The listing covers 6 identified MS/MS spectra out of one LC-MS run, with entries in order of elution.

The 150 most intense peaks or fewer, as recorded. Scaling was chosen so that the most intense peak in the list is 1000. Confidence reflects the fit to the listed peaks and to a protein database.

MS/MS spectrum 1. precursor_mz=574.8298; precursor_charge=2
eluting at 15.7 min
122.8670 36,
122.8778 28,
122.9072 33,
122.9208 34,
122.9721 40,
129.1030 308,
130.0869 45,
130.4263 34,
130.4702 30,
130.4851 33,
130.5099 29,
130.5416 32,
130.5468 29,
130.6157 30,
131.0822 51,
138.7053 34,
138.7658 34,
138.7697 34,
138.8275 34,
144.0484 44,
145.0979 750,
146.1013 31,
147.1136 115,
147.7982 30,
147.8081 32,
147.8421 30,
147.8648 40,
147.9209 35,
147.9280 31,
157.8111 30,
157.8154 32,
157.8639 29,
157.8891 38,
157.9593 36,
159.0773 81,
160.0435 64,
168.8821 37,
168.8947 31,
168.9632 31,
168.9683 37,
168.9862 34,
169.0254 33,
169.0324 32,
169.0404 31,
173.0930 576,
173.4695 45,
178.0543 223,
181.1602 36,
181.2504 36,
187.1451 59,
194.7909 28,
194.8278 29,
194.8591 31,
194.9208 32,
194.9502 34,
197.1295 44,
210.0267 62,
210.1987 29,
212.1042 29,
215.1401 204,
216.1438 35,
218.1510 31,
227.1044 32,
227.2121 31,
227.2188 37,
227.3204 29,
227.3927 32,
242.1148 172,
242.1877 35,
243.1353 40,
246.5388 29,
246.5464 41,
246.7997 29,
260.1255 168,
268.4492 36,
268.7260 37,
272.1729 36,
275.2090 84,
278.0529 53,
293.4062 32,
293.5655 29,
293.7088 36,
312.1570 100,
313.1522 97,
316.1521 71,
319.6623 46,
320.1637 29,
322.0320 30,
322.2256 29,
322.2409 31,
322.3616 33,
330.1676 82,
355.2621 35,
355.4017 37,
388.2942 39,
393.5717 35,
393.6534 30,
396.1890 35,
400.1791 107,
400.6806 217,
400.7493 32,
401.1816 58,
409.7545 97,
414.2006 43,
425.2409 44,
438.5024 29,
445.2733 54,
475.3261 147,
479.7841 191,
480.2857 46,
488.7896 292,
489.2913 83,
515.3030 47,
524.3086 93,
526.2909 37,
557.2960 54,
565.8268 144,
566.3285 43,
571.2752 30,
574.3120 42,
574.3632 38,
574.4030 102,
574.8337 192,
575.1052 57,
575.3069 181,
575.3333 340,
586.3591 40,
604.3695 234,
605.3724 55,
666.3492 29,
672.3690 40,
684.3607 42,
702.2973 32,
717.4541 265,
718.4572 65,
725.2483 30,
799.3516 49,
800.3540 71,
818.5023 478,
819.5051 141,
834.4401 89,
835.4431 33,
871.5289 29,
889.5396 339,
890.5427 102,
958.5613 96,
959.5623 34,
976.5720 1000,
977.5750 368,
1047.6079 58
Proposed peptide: TASATIESLKK, very strong
PTMs: none
Explained intensity: 63%
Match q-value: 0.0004
Peak assignments:
  129.1030 y1-18
  130.0869 y1-17
  131.0822 internal-AS-28
  145.0979 a2
  146.1013 a2 iso1
  147.1136 y1
  159.0773 internal-AS
  173.0930 b2
  187.1451 internal-TI-28
  197.1295 internal-TI-18
  215.1401 internal-TI
  216.1438 internal-TI iso1
  242.1148 b3-18
  242.1877 internal-LK
  243.1353 internal-IE
  260.1255 b3
  275.2090 y2
  312.1570 internal-IES-18
  313.1522 b4-18
  330.1676 internal-IES
  388.2942 y3
  400.7493 y7-18(2+)
  409.7545 y7(2+)
  414.2006 b5-18
  445.2733 y8(2+)
  475.3261 y4
  479.7841 y9-18(2+)
  480.2857 y9-18(2+) iso1
  488.7896 y9(2+)
  489.2913 y9(2+) iso1
  515.3030 y10-18(2+)
  524.3086 y10(2+)
  565.8268 prec-18(2+)
  566.3285 prec-18(2+) iso1
  574.8337 prec(2+)
  586.3591 y5-18
  604.3695 y5
  605.3724 y5 iso1
  717.4541 y6
  718.4572 y6 iso1
  818.5023 y7
  819.5051 y7 iso1
  871.5289 y8-18
  889.5396 y8
  890.5427 y8 iso1
  958.5613 y9-18
  959.5623 y9-18 iso1
  976.5720 y9
  977.5750 y9 iso1
  1047.6079 y10

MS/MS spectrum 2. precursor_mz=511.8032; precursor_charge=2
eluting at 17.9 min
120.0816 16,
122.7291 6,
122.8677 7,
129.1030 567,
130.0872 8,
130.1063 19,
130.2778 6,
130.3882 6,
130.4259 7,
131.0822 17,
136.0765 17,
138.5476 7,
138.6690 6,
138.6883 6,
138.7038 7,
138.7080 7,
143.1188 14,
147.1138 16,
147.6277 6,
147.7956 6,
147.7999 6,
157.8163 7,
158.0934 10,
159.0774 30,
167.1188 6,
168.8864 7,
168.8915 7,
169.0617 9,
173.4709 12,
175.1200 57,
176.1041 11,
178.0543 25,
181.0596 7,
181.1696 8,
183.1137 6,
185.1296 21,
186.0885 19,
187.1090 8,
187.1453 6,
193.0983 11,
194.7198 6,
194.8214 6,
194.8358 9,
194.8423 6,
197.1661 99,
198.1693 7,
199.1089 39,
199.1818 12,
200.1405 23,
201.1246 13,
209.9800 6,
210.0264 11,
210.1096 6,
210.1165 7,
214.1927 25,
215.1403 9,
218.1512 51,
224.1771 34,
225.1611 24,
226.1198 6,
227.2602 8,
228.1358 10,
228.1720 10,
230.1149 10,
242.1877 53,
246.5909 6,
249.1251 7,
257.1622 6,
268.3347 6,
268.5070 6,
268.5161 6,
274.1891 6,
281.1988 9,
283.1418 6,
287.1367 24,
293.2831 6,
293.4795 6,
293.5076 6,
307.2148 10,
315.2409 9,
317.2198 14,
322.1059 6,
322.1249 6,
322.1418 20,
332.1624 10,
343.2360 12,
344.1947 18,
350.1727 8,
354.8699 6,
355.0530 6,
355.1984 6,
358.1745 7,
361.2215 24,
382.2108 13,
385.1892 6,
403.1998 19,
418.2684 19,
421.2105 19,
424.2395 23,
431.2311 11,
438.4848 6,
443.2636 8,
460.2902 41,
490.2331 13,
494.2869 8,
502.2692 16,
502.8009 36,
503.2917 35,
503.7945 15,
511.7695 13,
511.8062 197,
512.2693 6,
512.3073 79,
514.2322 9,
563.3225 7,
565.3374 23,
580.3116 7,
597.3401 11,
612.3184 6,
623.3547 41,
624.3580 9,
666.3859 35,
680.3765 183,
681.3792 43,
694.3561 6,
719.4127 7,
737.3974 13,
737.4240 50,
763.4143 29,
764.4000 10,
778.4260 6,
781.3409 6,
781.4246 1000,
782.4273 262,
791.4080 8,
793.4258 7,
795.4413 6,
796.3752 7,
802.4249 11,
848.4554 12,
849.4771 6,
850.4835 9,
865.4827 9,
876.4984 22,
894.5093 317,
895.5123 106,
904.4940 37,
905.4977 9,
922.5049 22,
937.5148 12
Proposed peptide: KITGYVSVR, very strong
PTMs: none
Explained intensity: 61%
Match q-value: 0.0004
Peak assignments:
  131.0822 internal-TG-28
  136.0765 Imm-Y
  158.0934 y1-17
  159.0774 internal-TG
  175.1200 y1
  187.1090 internal-VS
  187.1453 internal-IT-28
  214.1927 a2
  215.1403 internal-IT
  224.1771 b2-18
  225.1611 b2-17
  242.1877 b2
  257.1622 y2-17
  274.1891 y2
  315.2409 a3
  322.1418 internal-TGY
  332.1624 internal-YVS-18
  343.2360 b3
  344.1947 y3-17
  350.1727 internal-YVS
  361.2215 y3
  382.2108 y7-18(2+)
  421.2105 internal-TGYV
  443.2636 y4-17
  460.2902 y4
  502.8009 prec-18(2+)
  503.2917 prec-17(2+)
  503.7945 prec-17(2+) iso1
  511.8062 prec(2+)
  512.3073 prec(2+) iso1
  563.3225 b5
  623.3547 y5
  624.3580 y5 iso1
  680.3765 y6
  681.3792 y6 iso1
  763.4143 y7-18
  764.4000 y7-17
  781.4246 y7
  782.4273 y7 iso1
  876.4984 y8-18
  894.5093 y8
  895.5123 y8 iso1

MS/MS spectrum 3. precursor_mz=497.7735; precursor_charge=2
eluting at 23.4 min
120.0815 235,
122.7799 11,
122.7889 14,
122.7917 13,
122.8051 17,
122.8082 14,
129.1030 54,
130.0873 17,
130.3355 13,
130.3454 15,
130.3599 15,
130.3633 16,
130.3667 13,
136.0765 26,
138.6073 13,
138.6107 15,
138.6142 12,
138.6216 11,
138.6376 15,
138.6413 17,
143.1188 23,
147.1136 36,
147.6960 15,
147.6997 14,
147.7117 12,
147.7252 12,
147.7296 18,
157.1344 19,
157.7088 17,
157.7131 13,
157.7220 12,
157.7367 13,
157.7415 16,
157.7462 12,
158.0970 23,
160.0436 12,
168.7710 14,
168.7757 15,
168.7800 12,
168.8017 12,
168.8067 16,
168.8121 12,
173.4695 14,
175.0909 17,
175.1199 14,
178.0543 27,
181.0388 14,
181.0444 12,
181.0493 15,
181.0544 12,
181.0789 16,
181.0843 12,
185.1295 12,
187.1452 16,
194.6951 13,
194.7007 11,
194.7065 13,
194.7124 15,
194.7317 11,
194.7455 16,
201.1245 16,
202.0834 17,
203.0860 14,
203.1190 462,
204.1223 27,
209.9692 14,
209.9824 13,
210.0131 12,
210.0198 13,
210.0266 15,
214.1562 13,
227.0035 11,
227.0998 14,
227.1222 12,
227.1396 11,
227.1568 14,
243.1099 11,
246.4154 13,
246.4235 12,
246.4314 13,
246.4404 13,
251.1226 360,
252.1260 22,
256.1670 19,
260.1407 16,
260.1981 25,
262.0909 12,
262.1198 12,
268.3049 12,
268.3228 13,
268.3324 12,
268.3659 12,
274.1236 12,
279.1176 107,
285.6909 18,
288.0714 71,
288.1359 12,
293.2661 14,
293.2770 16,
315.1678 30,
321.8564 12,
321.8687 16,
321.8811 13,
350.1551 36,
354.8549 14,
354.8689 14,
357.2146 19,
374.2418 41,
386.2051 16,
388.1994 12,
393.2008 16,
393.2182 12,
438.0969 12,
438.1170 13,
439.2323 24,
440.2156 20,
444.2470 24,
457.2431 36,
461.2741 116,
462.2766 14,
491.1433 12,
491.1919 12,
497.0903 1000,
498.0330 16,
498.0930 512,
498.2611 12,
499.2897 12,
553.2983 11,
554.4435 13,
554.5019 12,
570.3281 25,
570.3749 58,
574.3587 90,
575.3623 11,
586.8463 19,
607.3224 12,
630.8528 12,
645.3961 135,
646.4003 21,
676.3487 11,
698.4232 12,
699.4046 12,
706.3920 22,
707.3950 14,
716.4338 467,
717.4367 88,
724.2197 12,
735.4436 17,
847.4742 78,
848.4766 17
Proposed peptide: FMAAISNLK, very strong
PTMs: none
Explained intensity: 37%
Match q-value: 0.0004
Peak assignments:
  120.0815 Imm-F
  129.1030 y1-18
  130.0873 y1-17
  147.1136 y1
  157.1344 internal-AI-28
  175.0909 internal-MA-28
  185.1295 internal-AI
  201.1245 internal-IS
  202.0834 internal-SN
  203.0860 internal-MA
  251.1226 a2
  252.1260 a2 iso1
  256.1670 internal-AAI
  260.1981 y2
  274.1236 internal-MAA
  279.1176 b2
  315.1678 internal-ISN
  350.1551 b3
  357.2146 y3-17
  374.2418 y3
  386.2051 internal-AISN
  444.2470 y4-17
  461.2741 y4
  462.2766 y4 iso1
  574.3587 y5
  575.3623 y5 iso1
  645.3961 y6
  646.4003 y6 iso1
  698.4232 y7-18
  699.4046 y7-17
  716.4338 y7
  717.4367 y7 iso1
  847.4742 y8
  848.4766 y8 iso1

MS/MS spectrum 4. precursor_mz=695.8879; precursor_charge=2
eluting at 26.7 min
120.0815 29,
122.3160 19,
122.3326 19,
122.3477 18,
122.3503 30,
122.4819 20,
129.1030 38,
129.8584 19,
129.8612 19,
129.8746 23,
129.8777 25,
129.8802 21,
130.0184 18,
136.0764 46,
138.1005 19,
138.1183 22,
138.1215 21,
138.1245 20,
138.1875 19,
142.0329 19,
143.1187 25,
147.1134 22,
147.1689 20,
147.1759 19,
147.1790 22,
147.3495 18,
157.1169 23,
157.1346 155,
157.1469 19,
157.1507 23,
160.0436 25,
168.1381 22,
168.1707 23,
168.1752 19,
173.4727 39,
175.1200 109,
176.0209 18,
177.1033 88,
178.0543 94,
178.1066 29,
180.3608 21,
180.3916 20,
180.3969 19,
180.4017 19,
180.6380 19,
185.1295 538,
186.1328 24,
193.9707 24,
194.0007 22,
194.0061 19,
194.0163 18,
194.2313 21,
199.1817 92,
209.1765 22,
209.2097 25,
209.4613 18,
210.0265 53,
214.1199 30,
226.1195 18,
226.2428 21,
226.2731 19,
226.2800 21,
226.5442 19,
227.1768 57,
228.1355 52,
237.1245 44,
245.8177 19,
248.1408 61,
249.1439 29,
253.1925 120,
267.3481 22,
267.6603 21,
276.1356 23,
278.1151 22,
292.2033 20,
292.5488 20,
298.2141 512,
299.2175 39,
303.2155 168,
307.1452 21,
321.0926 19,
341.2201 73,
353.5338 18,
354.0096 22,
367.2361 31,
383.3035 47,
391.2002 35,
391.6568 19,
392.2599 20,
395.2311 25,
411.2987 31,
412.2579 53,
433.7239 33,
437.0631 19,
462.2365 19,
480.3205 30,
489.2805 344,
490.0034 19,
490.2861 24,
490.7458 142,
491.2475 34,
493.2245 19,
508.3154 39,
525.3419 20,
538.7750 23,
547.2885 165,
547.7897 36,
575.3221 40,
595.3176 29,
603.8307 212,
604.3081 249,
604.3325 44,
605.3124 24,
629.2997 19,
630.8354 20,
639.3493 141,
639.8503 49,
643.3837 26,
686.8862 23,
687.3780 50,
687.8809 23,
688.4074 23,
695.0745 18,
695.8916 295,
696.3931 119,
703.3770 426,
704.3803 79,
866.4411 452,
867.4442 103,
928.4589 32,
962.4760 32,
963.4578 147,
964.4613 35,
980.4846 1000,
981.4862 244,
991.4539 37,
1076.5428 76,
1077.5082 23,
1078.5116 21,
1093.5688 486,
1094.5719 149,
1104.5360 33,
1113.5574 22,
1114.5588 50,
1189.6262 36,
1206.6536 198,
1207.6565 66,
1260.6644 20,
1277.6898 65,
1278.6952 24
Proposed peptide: IALLNYVDGEKR, very strong
PTMs: none
Explained intensity: 77%
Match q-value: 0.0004
Peak assignments:
  136.0764 Imm-Y
  157.1346 a2
  175.1200 y1
  185.1295 b2
  186.1328 b2 iso1
  199.1817 internal-LL-28
  227.1768 internal-LL
  228.1355 internal-LN
  278.1151 internal-NY
  298.2141 b3
  299.2175 b3 iso1
  303.2155 y2
  341.2201 internal-LLN
  383.3035 a4
  391.2002 internal-LNY
  411.2987 b4
  412.2579 internal-ALLN
  433.7239 y7(2+)
  489.2805 y4
  490.2861 y4 iso1
  490.7458 y8(2+)
  491.2475 y8(2+) iso1
  508.3154 b5-17
  525.3419 b5
  538.7750 y9-17(2+)
  547.2885 y9(2+)
  547.7897 y9(2+) iso1
  595.3176 y10-17(2+)
  603.8307 y10(2+)
  604.3081 y5
  604.3325 y10(2+) iso1
  605.3124 y5 iso1
  630.8354 y11-17(2+)
  639.3493 y11(2+)
  639.8503 y11(2+) iso1
  686.8862 prec-18(2+)
  687.3780 prec-17(2+)
  687.8809 prec-17(2+) iso1
  688.4074 b6
  695.8916 prec(2+)
  696.3931 prec(2+) iso1
  703.3770 y6
  704.3803 y6 iso1
  866.4411 y7
  867.4442 y7 iso1
  962.4760 y8-18
  963.4578 y8-17
  964.4613 y8-17 iso1
  980.4846 y8
  981.4862 y8 iso1
  1076.5428 y9-17
  1093.5688 y9
  1094.5719 y9 iso1
  1189.6262 y10-17
  1206.6536 y10
  1207.6565 y10 iso1
  1260.6644 y11-17
  1277.6898 y11
  1278.6952 y11 iso1

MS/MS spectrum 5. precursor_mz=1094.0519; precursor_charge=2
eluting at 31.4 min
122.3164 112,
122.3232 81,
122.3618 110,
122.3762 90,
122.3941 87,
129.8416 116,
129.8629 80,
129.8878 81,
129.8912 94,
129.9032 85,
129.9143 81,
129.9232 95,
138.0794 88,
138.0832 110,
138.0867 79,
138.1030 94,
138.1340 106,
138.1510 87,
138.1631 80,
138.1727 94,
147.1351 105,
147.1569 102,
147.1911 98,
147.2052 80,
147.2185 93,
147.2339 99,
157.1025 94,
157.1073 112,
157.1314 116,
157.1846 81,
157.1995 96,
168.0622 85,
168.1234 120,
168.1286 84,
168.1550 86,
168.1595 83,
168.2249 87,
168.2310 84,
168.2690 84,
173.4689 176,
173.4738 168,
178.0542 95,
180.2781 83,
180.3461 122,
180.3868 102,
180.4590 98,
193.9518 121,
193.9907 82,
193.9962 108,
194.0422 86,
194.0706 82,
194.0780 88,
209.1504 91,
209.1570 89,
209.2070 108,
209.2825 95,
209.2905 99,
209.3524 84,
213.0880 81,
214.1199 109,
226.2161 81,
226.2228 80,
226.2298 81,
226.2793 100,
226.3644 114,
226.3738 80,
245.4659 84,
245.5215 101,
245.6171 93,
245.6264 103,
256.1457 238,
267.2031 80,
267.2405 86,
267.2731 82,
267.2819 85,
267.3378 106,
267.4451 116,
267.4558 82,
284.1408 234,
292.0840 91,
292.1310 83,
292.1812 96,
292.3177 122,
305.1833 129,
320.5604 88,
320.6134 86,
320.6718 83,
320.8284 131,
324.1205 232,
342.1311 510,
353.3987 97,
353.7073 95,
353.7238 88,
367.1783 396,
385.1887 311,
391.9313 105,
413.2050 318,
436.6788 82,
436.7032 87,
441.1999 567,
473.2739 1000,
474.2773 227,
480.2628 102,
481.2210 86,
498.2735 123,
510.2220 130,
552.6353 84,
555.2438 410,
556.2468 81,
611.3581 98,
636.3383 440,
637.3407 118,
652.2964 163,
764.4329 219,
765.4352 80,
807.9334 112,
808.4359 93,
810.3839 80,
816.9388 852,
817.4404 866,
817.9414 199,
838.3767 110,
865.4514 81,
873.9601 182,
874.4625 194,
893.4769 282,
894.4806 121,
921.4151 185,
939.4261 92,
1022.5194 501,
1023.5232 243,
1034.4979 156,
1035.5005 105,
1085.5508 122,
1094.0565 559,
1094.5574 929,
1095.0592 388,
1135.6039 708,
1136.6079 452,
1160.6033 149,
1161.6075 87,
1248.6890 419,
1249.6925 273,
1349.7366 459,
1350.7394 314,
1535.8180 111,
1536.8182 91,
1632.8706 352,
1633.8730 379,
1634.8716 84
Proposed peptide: [Gln->pyro-Glu]-QTEVNPWTIIEEKYPAGTK, very strong
PTMs: cyclisation to pyroglutamate on the N-terminus
Explained intensity: 64%
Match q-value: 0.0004
Peak assignments:
  213.0880 b2
  214.1199 internal-VN
  256.1457 internal-PW-28
  284.1408 internal-PW
  305.1833 y3
  324.1205 b3-18
  342.1311 b3
  367.1783 internal-PWT-18
  385.1887 internal-PWT
  413.2050 a4
  441.1999 b4
  473.2739 y5
  474.2773 y5 iso1
  498.2735 internal-PWTI
  555.2438 b5
  556.2468 b5 iso1
  611.3581 internal-PWTII
  636.3383 y6
  637.3407 y6 iso1
  652.2964 b6
  764.4329 y7
  765.4352 y7 iso1
  807.9334 y14-18(2+)
  808.4359 y14-18(2+) iso1
  810.3839 a7
  816.9388 y14(2+)
  817.4404 y14(2+) iso1
  817.9414 y14(2+) iso2
  838.3767 b7
  865.4514 y15-17(2+)
  873.9601 y15(2+)
  874.4625 y15(2+) iso1
  893.4769 y8
  894.4806 y8 iso1
  921.4151 b8-18
  939.4261 b8
  1022.5194 y9
  1023.5232 y9 iso1
  1034.4979 b9-18
  1035.5005 b9-18 iso1
  1085.5508 prec-17(2+)
  1094.0565 prec(2+)
  1094.5574 prec(2+) iso1
  1095.0592 prec(2+) iso2
  1135.6039 y10
  1136.6079 y10 iso1
  1248.6890 y11
  1249.6925 y11 iso1
  1349.7366 y12
  1350.7394 y12 iso1
  1535.8180 y13
  1536.8182 y13 iso1
  1632.8706 y14
  1633.8730 y14 iso1
  1634.8716 y14 iso2

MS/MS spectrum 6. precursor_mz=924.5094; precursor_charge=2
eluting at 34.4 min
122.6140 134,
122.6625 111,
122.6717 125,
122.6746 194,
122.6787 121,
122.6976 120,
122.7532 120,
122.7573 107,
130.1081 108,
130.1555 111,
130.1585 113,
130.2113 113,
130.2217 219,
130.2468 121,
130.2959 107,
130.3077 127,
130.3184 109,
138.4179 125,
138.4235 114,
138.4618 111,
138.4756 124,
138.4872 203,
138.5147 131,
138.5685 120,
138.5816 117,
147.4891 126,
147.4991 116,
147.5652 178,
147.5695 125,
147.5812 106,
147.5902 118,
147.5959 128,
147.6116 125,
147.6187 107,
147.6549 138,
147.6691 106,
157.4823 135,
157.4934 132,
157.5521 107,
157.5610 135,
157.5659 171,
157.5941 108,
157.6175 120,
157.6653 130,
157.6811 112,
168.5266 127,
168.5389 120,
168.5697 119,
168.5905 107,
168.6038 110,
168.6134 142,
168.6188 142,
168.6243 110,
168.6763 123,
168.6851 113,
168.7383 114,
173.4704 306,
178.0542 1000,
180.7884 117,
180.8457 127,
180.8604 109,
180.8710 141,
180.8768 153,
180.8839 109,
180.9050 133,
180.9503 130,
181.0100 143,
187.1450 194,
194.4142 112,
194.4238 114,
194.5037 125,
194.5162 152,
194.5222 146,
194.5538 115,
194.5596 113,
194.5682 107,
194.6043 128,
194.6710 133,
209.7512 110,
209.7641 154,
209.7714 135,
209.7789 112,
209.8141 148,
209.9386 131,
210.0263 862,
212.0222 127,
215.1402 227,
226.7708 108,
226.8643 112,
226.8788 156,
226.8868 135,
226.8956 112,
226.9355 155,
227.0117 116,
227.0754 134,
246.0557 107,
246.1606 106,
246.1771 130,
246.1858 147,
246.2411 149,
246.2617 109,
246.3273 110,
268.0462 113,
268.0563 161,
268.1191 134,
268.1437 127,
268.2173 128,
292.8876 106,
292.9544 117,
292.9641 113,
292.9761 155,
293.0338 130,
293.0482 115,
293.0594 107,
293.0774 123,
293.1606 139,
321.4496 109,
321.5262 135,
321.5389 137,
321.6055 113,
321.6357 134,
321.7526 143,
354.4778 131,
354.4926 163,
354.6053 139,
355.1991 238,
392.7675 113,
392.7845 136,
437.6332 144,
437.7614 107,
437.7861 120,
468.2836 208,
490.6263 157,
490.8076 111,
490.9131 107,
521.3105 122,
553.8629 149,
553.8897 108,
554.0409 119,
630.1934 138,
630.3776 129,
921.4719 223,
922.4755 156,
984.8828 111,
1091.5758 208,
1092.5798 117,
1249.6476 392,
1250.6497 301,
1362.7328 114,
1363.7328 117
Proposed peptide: TLISALGTGIGIDDFNLK, strong
PTMs: none
Explained intensity: 11%
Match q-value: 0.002
Peak assignments:
  187.1450 a2
  215.1402 b2
  468.2836 b5-18
  521.3105 y4
  921.4719 y8
  922.4755 y8 iso1
  1091.5758 y10
  1092.5798 y10 iso1
  1249.6476 y12
  1250.6497 y12 iso1
  1362.7328 y13
  1363.7328 y13 iso1

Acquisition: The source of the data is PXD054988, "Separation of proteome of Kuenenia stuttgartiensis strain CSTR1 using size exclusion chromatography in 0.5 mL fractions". Source organism: Candidatus Kuenenia stuttgartensis. Conditions of this sample: run type: fraction series; strain: CSTR1; material: cell extract; extract: size exclusion fraction F4 (0.5 mL); fraction: F4. Peptides were produced with trypsin as the protease. Instrument = Orbitrap Fusion; fragmentation = HCD.